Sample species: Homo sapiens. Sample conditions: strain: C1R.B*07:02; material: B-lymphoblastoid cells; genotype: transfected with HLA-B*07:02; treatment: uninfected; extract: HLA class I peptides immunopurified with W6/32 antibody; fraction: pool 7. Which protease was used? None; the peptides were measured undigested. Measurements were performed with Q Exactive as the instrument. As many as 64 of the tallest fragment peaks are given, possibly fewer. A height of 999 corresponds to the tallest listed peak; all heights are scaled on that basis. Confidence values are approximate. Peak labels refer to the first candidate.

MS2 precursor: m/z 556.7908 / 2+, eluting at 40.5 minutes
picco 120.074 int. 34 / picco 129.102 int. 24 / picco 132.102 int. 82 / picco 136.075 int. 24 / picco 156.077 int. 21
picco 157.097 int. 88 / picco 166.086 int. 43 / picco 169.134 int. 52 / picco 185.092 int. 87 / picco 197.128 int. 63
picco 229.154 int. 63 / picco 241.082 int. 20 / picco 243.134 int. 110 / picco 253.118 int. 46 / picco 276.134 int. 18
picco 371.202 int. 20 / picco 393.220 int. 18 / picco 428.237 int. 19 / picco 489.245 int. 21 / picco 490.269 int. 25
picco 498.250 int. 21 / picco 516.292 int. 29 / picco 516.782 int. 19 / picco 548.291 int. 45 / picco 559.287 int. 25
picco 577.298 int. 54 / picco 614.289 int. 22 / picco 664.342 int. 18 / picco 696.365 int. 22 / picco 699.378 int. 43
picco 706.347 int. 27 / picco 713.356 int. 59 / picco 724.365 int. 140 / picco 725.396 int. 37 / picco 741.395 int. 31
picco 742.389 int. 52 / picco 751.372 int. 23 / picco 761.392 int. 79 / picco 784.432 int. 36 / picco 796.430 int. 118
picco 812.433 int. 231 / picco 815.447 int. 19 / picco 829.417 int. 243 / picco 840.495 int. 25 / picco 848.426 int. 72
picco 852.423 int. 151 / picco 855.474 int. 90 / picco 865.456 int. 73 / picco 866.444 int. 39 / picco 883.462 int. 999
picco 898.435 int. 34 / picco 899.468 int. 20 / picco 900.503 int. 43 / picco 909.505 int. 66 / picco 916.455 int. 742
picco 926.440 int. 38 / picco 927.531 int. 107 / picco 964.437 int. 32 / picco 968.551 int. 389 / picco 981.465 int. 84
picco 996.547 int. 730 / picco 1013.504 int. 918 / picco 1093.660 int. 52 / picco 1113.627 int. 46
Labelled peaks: {"136.08": "immonium Y", "166.09": "y1", "169.13": "a2", "197.13": "b2", "253.12": "y2", "498.25": "y9-18^2", "742.39": "y6", "829.42": "y7", "898.44": "y8-18", "916.46": "y8", "1013.50": "y9"}
Peptide candidates:
- VPSSGRIYSF [99%]
Precursor mass error: +0.8 ppm; Explained intensity: 32%; Species: Homo sapiens; Observed mass: 1111.567 Da; Residues whose order the peaks leave open: G5-Y8
Probable second peptide in the scan: KPYTSFQEL/2 at m/z 556.79, with y1 132.10, b4 490.27, b5 577.30, b6 724.37, b7 852.42, b8 981.47